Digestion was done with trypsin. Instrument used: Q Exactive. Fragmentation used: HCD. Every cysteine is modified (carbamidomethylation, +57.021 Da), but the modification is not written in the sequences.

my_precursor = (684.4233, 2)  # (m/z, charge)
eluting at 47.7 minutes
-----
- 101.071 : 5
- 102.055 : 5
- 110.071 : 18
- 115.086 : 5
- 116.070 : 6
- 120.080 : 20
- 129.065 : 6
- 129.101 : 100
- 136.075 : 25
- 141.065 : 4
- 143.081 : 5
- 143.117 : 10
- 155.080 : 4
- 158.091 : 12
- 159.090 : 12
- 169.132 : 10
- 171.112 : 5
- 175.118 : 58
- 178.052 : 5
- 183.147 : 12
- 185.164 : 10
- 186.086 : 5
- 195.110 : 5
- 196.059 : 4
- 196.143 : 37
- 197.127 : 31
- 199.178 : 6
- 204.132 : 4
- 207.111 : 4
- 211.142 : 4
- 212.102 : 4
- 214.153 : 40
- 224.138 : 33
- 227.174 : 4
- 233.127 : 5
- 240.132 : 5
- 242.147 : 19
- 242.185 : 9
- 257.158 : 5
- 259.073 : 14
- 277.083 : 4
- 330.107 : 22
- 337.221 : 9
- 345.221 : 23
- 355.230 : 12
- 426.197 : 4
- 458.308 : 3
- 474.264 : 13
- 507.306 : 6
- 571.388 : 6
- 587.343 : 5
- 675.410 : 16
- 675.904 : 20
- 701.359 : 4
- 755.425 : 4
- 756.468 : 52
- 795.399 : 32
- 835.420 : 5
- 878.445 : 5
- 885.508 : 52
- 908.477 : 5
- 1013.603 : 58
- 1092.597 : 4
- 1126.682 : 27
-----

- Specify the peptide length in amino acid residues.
  Number of residues: 12.

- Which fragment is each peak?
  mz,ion
175.118,y1
345.221,y3
458.308,y4
571.388,y5
756.468,y7
885.508,y8
1013.603,y9
507.306,y9^2+
1126.682,y10
242.147,b2
355.230,b3
158.091,y1-NH3
257.158,y2-NH3
224.138,b2-H2O
337.221,b3-H2O
101.071,a1
214.153,a2
675.410,prec-H2O^2+
675.904,prec-NH3^2+
143.117,internal-AV-CO
171.112,internal-AV
186.086,internal-GQ
199.178,internal-LI-CO
227.174,internal-LI
242.185,internal-IK
102.055,imm. E

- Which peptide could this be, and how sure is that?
  QLIKEGQLIAVR
Assignment confidence: 90%